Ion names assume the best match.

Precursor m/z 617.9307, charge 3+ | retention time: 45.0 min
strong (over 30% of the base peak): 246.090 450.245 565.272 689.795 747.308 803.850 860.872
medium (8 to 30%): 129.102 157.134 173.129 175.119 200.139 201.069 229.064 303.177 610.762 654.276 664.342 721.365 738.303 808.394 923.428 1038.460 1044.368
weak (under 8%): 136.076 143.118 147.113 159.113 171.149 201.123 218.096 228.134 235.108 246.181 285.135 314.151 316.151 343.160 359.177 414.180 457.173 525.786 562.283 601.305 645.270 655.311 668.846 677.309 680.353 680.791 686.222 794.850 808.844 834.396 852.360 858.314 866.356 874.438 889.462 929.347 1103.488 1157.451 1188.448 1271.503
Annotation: none made
ID: no peptide assigned

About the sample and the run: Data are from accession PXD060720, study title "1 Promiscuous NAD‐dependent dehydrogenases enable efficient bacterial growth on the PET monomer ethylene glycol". Sample from Paracoccus denitrificans SD1. Sample details: material: cells. Peptides were produced with trypsin as the protease. These are HCD spectra acquired on Orbitrap Exploris 480.